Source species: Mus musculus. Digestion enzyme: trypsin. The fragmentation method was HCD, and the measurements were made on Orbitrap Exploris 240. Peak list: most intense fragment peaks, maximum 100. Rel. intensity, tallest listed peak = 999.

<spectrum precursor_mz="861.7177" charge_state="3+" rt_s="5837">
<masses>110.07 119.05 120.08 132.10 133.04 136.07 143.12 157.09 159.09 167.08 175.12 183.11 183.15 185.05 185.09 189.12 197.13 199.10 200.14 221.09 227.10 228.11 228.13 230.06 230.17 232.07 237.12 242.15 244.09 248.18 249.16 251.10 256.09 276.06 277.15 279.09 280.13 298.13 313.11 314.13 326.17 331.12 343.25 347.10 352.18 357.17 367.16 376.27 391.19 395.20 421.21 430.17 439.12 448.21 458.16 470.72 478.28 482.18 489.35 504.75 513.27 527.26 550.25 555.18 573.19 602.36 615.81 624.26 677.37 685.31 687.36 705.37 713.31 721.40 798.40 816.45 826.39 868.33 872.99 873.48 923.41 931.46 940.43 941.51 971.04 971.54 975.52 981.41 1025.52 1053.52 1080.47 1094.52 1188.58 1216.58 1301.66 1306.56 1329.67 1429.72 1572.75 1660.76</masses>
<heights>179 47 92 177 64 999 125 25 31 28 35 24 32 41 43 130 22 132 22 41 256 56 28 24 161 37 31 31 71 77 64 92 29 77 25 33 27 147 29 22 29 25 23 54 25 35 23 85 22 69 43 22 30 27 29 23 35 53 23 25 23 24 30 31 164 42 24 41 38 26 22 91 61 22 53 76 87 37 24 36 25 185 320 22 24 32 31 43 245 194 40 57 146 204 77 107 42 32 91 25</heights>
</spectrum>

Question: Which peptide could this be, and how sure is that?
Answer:
1) TYREYLNLYLQDSPEAC(+57.02)DYGL | 0.99

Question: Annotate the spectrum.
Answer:
m/z 136.07: imm Y
m/z 940.43: b7
m/z 1025.52: a8
m/z 1216.58: b9
m/z 1053.52: b8
m/z 132.10: y1
m/z 573.19: internal PEAC(+57.02)D
m/z 298.13: internal PEA
m/z 1188.58: a9
m/z 189.12: y2
m/z 1572.75: b12
m/z 826.39: b6
m/z 1301.66: a10
m/z 133.04: imm C(cam)
m/z 713.31: b5
m/z 347.10: internal AC(+57.02)D
m/z 798.40: a6
m/z 421.21: b3
m/z 1329.67: b10
m/z 357.17: internal LQD
m/z 237.12: a2
m/z 439.12: internal C(+57.02)DY
m/z 550.25: b4
m/z 313.11: internal QDS-H2O
m/z 458.16: internal PEAC(+57.02)
m/z 280.13: internal PEA-H2O
m/z 685.31: a5
m/z 923.41: b7-NH3
m/z 352.18: y3
m/z 331.12: internal QDS
m/z 527.26: b8++
m/z 470.72: b7++
m/z 391.19: internal YLN
m/z 314.13: internal SPE

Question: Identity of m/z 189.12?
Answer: m/z 189.12 is due to y2, that is, the last 2 residues (GL), charge 1+.

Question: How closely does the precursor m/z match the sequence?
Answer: Calculated m/z 861.7284 implies an error of -12.5 ppm.

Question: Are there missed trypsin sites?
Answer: Missed sites: 1, after R3.

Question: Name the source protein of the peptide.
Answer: Glutathione S-transferase omega-1 (Gsto1, O09131), residues 220 to 240.